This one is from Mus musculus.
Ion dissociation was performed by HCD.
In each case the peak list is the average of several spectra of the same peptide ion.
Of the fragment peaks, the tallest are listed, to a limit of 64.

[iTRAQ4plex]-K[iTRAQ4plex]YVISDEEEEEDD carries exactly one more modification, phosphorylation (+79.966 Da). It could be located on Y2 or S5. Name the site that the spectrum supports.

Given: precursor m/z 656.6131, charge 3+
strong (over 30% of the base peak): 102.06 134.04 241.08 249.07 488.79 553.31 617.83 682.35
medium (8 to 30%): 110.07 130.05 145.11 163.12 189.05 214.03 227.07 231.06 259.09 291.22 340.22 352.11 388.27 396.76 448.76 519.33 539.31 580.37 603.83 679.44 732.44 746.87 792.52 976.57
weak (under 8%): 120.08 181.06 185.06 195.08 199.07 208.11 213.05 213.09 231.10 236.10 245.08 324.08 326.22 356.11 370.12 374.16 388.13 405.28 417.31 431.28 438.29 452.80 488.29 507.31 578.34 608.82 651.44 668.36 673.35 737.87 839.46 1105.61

S5 is the site: [iTRAQ4plex]-K[iTRAQ4plex]YVIS[Phospho]DEEEEEDD. The ions b3^2 at 340.22, b2 at 580.37 and b3 at 679.44 fit S5 and not Y2.

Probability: 99%
Peak assignments:
488.79  b6-H3PO4^2
134.04  y1
617.83  b8-H3PO4^2
553.31  b7-H3PO4^2
102.06  immonium E
249.07  y2
682.35  b9-H3PO4^2
241.08  int EE-H2O
679.44  b3
259.09  int EE
231.06  y2-H2O
340.22  b3^2
227.07  int DE-H2O
746.87  b10-H3PO4^2
976.57  b6-H3PO4
145.11  whole tag
580.37  b2
396.76  b4^2
792.52  b4
245.08  int DE
370.12  int EEE-H2O
388.13  int EEE
431.28  b5-H3PO4^2
1105.61  b7-H3PO4
651.44  a3
417.31  b1
231.10  int EE-CO